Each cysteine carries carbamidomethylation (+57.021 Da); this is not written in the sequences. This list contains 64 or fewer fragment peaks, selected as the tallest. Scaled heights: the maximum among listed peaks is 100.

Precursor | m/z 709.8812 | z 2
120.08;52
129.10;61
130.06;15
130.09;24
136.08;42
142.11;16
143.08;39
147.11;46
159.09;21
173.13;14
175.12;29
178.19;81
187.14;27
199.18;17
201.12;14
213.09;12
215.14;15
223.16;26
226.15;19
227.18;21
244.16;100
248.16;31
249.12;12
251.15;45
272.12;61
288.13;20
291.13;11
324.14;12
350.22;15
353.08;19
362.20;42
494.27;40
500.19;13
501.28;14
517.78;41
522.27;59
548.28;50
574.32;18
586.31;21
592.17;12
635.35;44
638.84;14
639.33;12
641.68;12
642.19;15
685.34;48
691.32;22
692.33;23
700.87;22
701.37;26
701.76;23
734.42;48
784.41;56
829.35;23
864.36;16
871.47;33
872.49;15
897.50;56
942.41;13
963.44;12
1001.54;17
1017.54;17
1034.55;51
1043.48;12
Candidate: AAELHLVHWNTK, 0.99
PTMs: none
Precursor mass error: +0.9 ppm
Intensity explained: 57%
Bonds covered: 10 of 11
Order not fixed by the main ion series: none
Assigned peaks:
| m/z | ion |
|---|---|
| 129.10 | y1-H2O |
| 130.09 | y1-NH3 |
| 143.08 | b2 |
| 147.11 | y1 |
| 159.09 | Imm-W |
| 223.16 | int(LH-CO) |
| 248.16 | y2 |
| 251.15 | int(LH) |
| 272.12 | b3 |
| 324.14 | int(HW) |
| 350.22 | int(HLV) |
| 362.20 | y3 |
| 494.27 | a5 |
| 517.78 | y8++ |
| 522.27 | b5 |
| 548.28 | y4 |
| 574.32 | y9++ |
| 586.31 | b10++ |
| 635.35 | b6 |
| 638.84 | y10++ |
| 685.34 | y5 |
| 700.87 | precursor-H2O++ |
| 701.37 | precursor-NH3++ |
| 734.42 | b7 |
| 784.41 | y6 |
| 871.47 | b8 |
| 897.50 | y7 |
| 1017.54 | y8-NH3 |
| 1034.55 | y8 |

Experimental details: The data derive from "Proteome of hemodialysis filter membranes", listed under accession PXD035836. The sample was prepared from Homo sapiens. The sample: material: hemodialysis membrane eluate; clinical group: end stage renal disease; treatment: hemodialysis; extract: chaotropic buffer elution; method: Orbitrap Fusion Lumos. The protein sample was treated with trypsin for digestion. The fragmentation method was HCD.